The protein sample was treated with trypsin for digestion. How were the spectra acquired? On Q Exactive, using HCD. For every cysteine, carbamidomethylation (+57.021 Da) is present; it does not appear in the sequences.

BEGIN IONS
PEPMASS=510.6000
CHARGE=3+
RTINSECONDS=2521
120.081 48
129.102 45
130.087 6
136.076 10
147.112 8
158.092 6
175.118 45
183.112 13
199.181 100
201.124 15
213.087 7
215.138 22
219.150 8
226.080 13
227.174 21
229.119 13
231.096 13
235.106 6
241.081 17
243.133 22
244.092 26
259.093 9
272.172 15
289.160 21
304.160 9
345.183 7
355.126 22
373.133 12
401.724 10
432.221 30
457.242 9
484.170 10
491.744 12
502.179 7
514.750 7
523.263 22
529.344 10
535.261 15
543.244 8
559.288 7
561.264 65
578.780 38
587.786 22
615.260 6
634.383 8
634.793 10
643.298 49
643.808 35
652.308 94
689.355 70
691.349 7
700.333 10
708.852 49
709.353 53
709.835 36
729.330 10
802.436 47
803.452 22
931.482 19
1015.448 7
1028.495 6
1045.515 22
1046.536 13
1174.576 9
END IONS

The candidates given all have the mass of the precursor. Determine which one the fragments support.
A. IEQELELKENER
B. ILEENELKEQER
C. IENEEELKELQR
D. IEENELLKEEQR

Answer: B
Count of matched b and y ions: 4 for A, 16 for B, 4 for C and 10 for D.

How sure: 90%
Peak annotations: 158.092 (y1-NH3), 175.118 (y1), 199.181 (a2), 215.138 (internal LE-CO), 226.080 (internal EN-H2O), 227.174 (b2), 231.096 (internal EE-CO), 241.081 (internal EE-H2O), 243.133 (internal LE), 244.092 (internal EN), 259.093 (internal EE), 304.160 (y2), 345.183 (y5++), 355.126 (internal EEN-H2O), 373.133 (internal EEN), 401.724 (y6++), 432.221 (y3), 457.242 (y7-H2O++), 502.179 (internal EENE), 514.750 (y8-NH3++), 523.263 (y8++), 543.244 (y4-H2O), 561.264 (y4), 578.780 (y9-H2O++), 587.786 (y9++), 643.298 (y10-H2O++), 652.308 (y10++), 689.355 (y5), 700.333 (y11-NH3++), 708.852 (y11++), 709.353 (y11++ 13C), 802.436 (y6), 931.482 (y7), 1028.495 (y8-NH3), 1045.515 (y8), 1174.576 (y9)